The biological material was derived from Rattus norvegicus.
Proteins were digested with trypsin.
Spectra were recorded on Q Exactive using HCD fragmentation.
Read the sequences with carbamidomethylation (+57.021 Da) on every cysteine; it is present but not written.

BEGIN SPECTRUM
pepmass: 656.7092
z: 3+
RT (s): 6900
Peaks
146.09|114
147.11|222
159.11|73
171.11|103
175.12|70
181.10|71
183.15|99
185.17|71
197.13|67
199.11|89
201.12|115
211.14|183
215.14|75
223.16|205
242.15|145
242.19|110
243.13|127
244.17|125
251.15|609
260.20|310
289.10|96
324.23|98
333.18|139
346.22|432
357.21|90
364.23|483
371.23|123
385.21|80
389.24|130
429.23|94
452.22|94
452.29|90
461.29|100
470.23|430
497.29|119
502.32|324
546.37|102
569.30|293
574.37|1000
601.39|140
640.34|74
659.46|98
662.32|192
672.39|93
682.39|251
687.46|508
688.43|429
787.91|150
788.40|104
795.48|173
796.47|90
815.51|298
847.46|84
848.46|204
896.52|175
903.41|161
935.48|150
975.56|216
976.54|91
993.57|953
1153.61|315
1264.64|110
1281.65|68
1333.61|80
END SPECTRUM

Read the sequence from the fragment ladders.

The precursor ion (m/z 656.7092, charge 3+) has a neutral mass of 1967.106 Da.

Beginning at water plus a proton (19.018), read the y ions from the C-terminus:
y1 147.11: +128.09 = K
y? 333.18: +186.07 = a mass that would fit W, or A + D, or E + G
y? 470.23: +137.05 = H
y? 569.30: +99.07 = V
y? 682.39: +113.09 = L/I
y? 795.48: +113.09 = L/I
y? 896.52: +101.04 = T
y? 993.57: +97.05 = P
y? 1153.61: +160.04 = C(+57.02)
Taking the last y ion from MH+ leaves 814.50 = an unread stretch

The b ions, taken from the N-terminus, build up from a proton (1.007):
b2 251.15: +250.14 = a mass that would fit H + L/I
b3 364.23: +113.08 = L/I
b4 461.29: +97.06 = P
b5 574.37: +113.08 = L/I
b6 687.46: +113.09 = L/I
b7 815.51: +128.05 = Q

Reading, N- to C-terminus: {250.14}LPLLQCPTLLVH{186.07}K (unresolved stretches are given as masses). Mass does not tell L from I, so L stands for either.

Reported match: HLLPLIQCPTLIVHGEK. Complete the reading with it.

250.14 = HL (calculated 250.143)
186.07 = GE (calculated 186.064)
Peptide mass: 1967.103 Da (calculated).

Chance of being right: 99%
Interpreted peaks: 574.37 b5, 993.57 y9, 251.15 b2, 687.46 b6, 364.23 b3, 346.22 b3-H2O, 470.23 y4, 1153.61 y10, 815.51 b7, 569.30 y5, 682.39 y6, 147.11 y1, 223.16 a2, 211.14 internal-LP, 896.52 y8, 795.48 y7, 242.15 internal-IQ, 333.18 y3, 497.29 y9²⁺, 1264.64 y11-NH3, 171.11 internal-PT-CO, 546.37 a5, 461.29 b4, 183.15 internal-LP-CO, 324.23 internal-LLP, 659.46 a6, 289.10 internal-QC, 452.22 y4-H2O, 452.29 internal-PLIQ, 199.11 internal-PT, 215.14 internal-TL, 181.10 internal-PT-H2O, 197.13 internal-TL-H2O
Probable second peptide in the scan: IKDLTTPYIRDEELSCSVLELK (4+, m/z 656.35): 242.19 b2, 260.20 y2, 357.21 b3, 389.24 y3, 502.32 y4, 601.39 y5, 672.39 b6, 688.43 y6, 848.46 y7